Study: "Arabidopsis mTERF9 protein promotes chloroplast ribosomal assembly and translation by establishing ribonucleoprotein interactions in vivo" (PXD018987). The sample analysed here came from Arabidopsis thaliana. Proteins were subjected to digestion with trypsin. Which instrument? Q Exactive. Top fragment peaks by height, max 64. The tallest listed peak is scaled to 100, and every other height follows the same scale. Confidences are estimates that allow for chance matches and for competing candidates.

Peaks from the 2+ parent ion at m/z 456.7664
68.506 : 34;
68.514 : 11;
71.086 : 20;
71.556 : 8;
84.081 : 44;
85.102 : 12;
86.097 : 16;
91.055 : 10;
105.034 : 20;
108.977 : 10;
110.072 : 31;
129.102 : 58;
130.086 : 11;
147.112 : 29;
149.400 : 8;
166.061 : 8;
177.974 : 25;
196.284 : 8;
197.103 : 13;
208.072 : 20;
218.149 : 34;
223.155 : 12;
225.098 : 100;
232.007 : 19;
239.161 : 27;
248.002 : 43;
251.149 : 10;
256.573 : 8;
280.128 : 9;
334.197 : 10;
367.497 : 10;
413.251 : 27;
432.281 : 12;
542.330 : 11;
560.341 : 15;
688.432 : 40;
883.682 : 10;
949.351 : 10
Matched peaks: immonium K-NH3 (84.081), immonium L/I (86.097), immonium H (110.072), y1-H2O (129.102), y1-NH3 (130.086), y1 (147.112), a2 (197.103), y2 (218.149), b2 (225.098), y7++ (413.251), y4 (432.281), y5-H2O (542.330), y5 (560.341), y6 (688.432)
Matches:
* SHKQTIAK - high
Intensity explained: 55%